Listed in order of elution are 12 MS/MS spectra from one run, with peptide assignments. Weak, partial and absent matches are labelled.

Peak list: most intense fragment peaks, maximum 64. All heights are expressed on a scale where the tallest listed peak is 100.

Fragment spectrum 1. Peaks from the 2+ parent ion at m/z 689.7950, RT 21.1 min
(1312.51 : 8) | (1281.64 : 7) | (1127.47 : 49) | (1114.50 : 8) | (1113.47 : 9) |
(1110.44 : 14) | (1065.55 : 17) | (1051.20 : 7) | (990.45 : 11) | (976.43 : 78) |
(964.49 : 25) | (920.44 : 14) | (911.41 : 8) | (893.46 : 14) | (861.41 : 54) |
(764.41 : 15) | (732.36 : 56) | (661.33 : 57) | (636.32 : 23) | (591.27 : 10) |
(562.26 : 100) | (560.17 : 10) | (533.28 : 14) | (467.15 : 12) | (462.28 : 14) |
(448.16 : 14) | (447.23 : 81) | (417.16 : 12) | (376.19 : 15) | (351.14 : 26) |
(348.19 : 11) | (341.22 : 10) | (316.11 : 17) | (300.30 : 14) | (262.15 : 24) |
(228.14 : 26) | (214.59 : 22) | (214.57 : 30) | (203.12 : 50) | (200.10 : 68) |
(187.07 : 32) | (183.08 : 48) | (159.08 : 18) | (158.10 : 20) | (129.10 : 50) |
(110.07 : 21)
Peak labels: no assignments
Peptide: no confident match

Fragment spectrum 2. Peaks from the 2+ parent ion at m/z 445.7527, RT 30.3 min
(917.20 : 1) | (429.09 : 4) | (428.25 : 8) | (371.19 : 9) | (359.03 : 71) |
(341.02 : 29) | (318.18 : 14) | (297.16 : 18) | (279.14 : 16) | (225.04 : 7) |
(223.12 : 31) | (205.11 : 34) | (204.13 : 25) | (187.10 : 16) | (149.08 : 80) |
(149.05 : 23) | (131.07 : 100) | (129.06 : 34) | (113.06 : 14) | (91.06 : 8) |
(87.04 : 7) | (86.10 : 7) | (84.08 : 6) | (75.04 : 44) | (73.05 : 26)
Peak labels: no assignments
Peptide: unknown

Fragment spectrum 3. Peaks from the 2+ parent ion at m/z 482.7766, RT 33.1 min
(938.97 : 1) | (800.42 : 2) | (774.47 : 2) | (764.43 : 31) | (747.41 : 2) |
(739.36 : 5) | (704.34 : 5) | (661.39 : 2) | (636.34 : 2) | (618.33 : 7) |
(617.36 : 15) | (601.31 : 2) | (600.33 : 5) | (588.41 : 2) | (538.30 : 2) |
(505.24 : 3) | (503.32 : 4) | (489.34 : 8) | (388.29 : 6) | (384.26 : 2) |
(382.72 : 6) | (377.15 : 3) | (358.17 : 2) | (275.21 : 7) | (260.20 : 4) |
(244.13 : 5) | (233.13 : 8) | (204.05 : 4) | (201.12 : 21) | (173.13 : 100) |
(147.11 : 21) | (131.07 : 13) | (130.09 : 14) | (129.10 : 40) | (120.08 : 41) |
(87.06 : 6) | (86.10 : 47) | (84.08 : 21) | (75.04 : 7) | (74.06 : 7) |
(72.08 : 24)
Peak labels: 147.11 y1; 260.20 y2; 388.29 y3; 503.32 y4; 617.36 y5; 764.43 y6; 382.72 y6²⁺; 201.12 b2; 129.10 y1-H2O; 130.09 y1-NH3; 747.41 y6-NH3; 173.13 a2; 244.13 internal DK; 358.17 internal NDK; 377.15 internal FND; 505.24 internal FNDK; 84.08 imm(K-NH3); 86.10 imm(L/I); 87.06 imm(N); 120.08 imm(F)
Peptide: SLFNDKLK
Conf.: 0.95
Close rivals: none found
Intensity explained: 77%

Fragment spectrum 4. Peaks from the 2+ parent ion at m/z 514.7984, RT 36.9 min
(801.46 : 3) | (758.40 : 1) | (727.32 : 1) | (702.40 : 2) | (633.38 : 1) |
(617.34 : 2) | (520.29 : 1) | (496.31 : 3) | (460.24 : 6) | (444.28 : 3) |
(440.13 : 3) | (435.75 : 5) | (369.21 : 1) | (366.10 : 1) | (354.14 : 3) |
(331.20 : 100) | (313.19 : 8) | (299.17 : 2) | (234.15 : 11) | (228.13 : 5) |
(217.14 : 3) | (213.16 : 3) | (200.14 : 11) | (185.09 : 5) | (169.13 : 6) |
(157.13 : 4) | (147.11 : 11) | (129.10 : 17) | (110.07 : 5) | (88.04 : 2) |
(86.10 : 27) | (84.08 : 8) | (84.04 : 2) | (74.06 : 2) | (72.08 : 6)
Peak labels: 147.11 y1; 617.34 y5; 801.46 y7; 228.13 b2; 299.17 b3; 129.10 y1-H2O; 200.14 a2; 84.08 imm(K-NH3); 86.10 imm(L/I); 110.07 imm(H)
Peptide: NLAIGIYHK
Conf.: 0.60
Close rivals: none found

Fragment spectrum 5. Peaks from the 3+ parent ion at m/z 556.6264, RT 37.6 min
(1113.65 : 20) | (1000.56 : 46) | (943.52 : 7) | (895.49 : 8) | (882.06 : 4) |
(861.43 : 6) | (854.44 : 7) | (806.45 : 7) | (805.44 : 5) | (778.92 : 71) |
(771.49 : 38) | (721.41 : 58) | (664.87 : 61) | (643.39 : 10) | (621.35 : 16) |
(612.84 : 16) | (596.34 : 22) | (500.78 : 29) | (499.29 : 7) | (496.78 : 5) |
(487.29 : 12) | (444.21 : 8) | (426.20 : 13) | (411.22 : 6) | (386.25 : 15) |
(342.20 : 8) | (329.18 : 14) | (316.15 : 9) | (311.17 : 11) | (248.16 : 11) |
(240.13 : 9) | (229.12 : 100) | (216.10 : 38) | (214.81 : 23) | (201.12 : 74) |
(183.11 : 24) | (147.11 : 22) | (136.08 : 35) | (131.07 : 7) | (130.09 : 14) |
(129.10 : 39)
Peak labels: no assignments
Peptide: none found

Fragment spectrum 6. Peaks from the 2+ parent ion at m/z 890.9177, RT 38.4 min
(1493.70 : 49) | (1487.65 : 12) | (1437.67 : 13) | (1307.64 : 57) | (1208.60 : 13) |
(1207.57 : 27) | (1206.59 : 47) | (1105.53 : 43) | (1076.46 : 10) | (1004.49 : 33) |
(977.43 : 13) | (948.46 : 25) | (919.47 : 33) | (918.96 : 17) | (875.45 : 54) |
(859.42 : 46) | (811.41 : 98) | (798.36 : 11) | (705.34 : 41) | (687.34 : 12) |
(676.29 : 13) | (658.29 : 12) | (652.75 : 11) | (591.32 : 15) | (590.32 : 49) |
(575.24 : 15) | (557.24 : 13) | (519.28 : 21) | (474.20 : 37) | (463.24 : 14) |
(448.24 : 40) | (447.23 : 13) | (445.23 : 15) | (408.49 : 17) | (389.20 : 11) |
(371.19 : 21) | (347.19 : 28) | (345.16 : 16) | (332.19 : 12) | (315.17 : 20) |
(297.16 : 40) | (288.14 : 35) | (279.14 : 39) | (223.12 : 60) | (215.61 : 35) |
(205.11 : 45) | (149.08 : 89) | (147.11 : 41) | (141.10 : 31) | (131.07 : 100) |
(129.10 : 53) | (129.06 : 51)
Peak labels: no assignments
Peptide: no reliable match

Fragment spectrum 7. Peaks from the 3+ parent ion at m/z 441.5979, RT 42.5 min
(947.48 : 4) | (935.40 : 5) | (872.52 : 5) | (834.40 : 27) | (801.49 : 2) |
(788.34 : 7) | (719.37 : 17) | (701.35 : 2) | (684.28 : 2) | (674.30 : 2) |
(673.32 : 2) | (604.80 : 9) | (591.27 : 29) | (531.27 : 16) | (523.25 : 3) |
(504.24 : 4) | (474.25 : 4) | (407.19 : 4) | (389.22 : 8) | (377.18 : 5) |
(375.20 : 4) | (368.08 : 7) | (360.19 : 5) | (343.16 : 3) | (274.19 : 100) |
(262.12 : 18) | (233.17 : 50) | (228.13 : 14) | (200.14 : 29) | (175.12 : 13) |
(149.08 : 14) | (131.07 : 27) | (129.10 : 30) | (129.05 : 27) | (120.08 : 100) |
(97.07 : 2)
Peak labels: no assignments
Peptide: unidentified
Seems to contain ions of: LFNLDKSDDVR, charge 3, m/z 441.23; its peaks: 175.12 y1; 274.19 y2; 375.20 b3; 504.24 y4; 591.27 y5; 719.37 y6; 834.40 y7; 947.48 y8

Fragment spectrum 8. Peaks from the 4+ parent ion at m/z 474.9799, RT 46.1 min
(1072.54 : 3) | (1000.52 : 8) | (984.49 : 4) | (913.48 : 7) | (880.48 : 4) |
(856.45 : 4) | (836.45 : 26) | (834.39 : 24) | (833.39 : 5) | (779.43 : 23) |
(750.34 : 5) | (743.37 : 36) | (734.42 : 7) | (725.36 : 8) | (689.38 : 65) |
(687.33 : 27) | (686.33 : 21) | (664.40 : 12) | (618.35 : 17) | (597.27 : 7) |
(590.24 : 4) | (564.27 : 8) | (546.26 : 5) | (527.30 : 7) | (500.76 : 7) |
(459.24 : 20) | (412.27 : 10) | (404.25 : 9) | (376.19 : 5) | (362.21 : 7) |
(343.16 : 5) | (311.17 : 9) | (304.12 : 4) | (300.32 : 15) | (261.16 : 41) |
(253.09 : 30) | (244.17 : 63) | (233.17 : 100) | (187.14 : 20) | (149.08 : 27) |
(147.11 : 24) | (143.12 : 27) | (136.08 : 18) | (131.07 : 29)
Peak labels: no assignments
Peptide: unassigned

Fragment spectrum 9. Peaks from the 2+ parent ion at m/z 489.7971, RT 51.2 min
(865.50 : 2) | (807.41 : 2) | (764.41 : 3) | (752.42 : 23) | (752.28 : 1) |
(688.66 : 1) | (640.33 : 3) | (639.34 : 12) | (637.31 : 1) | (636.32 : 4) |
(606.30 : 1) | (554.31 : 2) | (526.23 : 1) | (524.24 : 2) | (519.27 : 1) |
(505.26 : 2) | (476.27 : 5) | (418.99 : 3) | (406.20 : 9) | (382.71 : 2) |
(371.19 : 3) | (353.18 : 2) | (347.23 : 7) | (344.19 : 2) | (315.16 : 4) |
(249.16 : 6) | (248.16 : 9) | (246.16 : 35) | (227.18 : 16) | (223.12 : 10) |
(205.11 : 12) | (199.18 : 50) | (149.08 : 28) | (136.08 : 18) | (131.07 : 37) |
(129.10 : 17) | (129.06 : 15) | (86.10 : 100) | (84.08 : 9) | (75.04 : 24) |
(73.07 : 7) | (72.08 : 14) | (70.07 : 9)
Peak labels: 476.27 y4; 752.42 y6; 865.50 y7; 227.18 b2; 129.10 y1-H2O; 199.18 a2; 84.08 imm(K-NH3); 86.10 imm(L/I); 136.08 imm(Y)
Peptide: LLYLSLEK
Conf.: 0.35
Close rivals: none found

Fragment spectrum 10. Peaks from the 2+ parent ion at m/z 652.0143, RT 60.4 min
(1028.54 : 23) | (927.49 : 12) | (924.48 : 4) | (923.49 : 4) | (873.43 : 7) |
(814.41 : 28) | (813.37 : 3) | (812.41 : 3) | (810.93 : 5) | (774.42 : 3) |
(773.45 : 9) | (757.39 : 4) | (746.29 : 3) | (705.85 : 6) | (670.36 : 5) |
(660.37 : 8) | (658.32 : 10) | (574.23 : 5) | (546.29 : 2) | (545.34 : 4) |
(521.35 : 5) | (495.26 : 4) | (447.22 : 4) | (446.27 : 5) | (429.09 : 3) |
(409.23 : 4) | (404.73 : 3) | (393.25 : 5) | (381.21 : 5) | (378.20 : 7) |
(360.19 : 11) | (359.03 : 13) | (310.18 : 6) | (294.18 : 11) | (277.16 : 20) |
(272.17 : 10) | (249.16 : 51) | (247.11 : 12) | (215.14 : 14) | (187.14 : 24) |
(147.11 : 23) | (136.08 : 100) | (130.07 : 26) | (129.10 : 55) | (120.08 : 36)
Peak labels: no assignments
Peptide: unidentified
Seems to contain ions of: YLTLGVYNAYK, charge 2, m/z 652.85; its peaks: 147.11 y1; 277.16 b2; 310.18 y2; 378.20 b3; 381.21 y3; 495.26 y4; 658.32 y5; 757.39 y6; 814.41 y7; 924.48 b8; 927.49 y8; 1028.54 y9

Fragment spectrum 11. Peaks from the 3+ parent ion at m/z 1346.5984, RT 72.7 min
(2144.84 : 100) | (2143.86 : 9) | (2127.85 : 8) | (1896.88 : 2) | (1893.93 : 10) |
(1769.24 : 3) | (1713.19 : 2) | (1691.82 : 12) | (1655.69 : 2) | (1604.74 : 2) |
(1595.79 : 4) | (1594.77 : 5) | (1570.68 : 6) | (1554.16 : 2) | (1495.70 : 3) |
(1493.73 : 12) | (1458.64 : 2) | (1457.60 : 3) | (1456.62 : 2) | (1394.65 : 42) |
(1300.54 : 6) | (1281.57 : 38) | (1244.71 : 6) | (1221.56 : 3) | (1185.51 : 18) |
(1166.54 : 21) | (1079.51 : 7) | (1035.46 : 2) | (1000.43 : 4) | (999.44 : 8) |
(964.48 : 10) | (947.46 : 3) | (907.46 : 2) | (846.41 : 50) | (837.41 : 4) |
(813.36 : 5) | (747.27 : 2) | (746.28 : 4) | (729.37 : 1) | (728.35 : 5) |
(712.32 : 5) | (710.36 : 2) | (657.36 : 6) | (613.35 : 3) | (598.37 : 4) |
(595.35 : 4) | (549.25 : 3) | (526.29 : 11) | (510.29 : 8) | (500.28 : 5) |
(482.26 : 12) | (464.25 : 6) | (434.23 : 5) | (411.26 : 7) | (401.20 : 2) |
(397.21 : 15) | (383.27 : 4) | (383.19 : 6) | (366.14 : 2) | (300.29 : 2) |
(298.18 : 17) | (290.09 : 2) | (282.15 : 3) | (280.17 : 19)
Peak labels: no assignments
Peptide: none found

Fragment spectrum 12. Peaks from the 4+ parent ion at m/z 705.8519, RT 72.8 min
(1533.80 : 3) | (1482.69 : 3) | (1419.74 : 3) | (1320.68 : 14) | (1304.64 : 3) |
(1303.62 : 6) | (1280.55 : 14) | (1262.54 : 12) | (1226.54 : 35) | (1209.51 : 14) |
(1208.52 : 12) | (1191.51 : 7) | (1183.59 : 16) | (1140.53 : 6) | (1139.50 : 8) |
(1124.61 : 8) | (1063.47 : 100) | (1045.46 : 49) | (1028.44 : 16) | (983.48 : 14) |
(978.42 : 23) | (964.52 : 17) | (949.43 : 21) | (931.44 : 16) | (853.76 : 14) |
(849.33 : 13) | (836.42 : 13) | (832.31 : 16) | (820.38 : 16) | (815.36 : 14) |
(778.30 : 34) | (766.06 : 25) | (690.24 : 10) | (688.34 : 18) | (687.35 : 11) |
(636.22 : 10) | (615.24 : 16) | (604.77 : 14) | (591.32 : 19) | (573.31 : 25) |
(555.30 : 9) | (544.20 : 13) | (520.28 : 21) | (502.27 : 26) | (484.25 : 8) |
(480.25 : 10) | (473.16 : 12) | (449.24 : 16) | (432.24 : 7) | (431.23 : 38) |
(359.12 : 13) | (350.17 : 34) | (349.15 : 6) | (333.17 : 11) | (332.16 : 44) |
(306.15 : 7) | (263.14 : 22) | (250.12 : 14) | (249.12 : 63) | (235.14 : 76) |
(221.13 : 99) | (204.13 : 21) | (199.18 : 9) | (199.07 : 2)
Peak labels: 204.13 y2; 333.17 y3; 480.25 y4; 836.42 y7; 964.52 y8; 1320.68 y11; 1419.74 y12; 1533.80 y13; 573.31 y15³⁺; 766.06 y21³⁺; 263.14 b2; 1028.44 b9-H2O; 1482.69 b14-H2O; 235.14 a2
Peptide: VYFDPAHESGAINVNEIKENIFEGK
Conf.: 0.90
Close rivals: none found
Intensity explained: 20%

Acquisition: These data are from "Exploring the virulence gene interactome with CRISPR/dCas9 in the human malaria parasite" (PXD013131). The sample was obtained from Plasmodium falciparum 3D7. Cleaved with trypsin. The spectra come from Q Exactive HF-X, and fragmentation was by HCD.